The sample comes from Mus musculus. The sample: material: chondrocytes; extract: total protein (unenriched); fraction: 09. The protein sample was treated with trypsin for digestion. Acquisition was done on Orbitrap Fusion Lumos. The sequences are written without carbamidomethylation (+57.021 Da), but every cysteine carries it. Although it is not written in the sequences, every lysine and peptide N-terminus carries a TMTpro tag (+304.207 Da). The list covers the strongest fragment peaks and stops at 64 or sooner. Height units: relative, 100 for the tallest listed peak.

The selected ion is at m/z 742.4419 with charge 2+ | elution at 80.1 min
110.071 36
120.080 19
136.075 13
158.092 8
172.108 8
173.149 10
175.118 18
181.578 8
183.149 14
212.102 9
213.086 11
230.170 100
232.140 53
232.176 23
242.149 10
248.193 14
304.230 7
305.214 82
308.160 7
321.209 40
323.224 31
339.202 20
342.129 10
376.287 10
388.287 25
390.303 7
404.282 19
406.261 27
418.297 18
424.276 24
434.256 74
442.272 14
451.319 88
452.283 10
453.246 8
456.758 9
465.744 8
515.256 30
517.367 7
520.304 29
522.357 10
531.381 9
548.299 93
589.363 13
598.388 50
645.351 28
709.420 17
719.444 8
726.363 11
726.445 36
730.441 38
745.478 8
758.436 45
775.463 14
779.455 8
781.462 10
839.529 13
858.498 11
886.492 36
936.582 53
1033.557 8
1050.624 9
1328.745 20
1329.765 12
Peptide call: ENPLQFK
Certainty: very high, 99%
Modified residues: only the fixed ones
Elemental formula: C56[13C]14H112N12[15N]4O18
Calculated mass: 1482.8692 Da
Share of listed intensity explained: 53%
Bonds covered: 6 of 6
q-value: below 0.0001
Observed mass: 1482.869 Da
Residues whose order the peaks leave open: none
Fragment assignments: 548.299 -> b2, 451.319 -> y1, 305.214 -> cleaved tag, 434.256 -> b1, 936.582 -> y5, 598.388 -> y2, 758.436 -> b4, 730.441 -> a4, 886.492 -> b5, 726.445 -> y3, 520.304 -> a2, 645.351 -> b3, 406.261 -> a1, 339.202 -> internal-PLQ, 120.080 -> immonium F, 709.420 -> y3-NH3, 839.529 -> y4, 858.498 -> a5, 242.149 -> internal-LQ, 212.102 -> internal-NP, 1050.624 -> y6, 1033.557 -> b6, 453.246 -> internal-NPLQ